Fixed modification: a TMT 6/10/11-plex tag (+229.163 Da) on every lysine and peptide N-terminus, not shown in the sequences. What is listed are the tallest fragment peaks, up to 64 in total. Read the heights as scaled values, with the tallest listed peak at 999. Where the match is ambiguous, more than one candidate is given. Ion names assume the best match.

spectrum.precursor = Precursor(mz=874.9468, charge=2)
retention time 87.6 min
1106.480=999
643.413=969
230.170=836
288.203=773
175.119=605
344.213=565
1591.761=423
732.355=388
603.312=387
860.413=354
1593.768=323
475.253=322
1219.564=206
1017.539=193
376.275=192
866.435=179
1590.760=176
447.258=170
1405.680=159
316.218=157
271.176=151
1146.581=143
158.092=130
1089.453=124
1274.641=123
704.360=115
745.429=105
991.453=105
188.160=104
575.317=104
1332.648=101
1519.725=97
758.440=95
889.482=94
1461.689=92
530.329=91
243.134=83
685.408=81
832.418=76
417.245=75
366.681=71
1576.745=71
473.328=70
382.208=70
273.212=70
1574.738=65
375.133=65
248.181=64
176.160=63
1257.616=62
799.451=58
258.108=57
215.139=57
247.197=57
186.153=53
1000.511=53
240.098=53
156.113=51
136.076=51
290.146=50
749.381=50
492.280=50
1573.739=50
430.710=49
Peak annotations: 158.092 y1-NH3, 175.119 y1, 215.139 int. LE-CO, 230.170 tag ion, 240.098 int. QE-H2O, 243.134 int. LE, 258.108 int. QE, 271.176 y2-NH3, 288.203 y2, 316.218 a1, 344.213 b1, 375.133 int. QMD, 417.245 y3, 447.258 a2, 475.253 b2, 530.329 y4, 575.317 a3, 603.312 b3, 643.413 y5, 704.360 a4, 732.355 b4, 758.440 y6, 832.418 a5, 860.413 b5, 866.435 prec-NH3²⁺, 889.482 y7, 991.453 b6, 1000.511 y8-NH3, 1017.539 y8, 1089.453 b7-NH3, 1106.480 b7, 1146.581 y9, 1219.564 b8, 1257.616 y10-NH3, 1274.641 y10, 1332.648 b9, 1405.680 y11, 1461.689 b10
Likeliest peptide: NMQEQMDILELR, probability 99%
Mods: only the fixed ones | Monoisotopic mass: 1747.8800 Da | Precursor mass error: -0.5 ppm | Intensity explained: 78% | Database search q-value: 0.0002 | Order not fixed by the main ion series: none

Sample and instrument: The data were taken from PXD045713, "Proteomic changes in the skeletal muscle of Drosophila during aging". Sample organism: Drosophila melanogaster. Conditions of this sample: run type: fraction series; strain: w1118; material: thorax (skeletal muscle), male; mixed conditions: age 1 week and 8 weeks; fraction: 12. Protein cleavage by trypsin. Spectra were recorded on Orbitrap Fusion using HCD fragmentation.